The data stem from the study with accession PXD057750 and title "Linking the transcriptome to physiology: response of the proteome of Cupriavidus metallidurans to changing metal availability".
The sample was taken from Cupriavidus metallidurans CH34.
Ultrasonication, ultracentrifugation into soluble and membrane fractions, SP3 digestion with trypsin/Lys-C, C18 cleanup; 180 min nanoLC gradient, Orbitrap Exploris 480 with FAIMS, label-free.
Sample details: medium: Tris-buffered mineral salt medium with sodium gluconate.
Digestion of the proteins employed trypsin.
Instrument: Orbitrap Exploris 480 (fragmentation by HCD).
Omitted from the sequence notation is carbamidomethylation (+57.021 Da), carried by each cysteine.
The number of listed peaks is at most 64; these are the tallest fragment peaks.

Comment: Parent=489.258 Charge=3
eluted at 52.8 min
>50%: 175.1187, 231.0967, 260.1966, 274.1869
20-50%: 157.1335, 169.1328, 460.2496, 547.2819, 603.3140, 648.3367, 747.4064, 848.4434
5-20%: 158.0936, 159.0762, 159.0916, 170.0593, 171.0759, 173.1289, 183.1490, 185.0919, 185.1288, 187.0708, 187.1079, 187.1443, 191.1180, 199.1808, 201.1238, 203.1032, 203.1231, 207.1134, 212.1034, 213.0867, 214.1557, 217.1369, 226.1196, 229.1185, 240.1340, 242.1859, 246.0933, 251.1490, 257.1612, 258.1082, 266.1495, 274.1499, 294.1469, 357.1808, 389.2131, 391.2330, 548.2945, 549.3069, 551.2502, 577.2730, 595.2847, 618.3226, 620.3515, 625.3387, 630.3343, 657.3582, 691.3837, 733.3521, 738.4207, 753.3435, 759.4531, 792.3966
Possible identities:
1. KVLSFGTDASADVR: 0.99
Elemental formula: C63H104N18O22 | Theoretical neutral mass: 1464.7573 Da | Matched intensity: 29% | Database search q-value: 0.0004 | Taxon: Cupriavidus metallidurans | Stretches of unproven order: K1-T7
Peak labels: 274.19: y2, 175.12: y1, 547.28: y5, 460.25: y4, 848.44: b8, 618.32: y6, 158.09: y1-NH3, 389.21: y3, 733.35: y7, 257.16: y2-NH3, 274.15: y5(2+)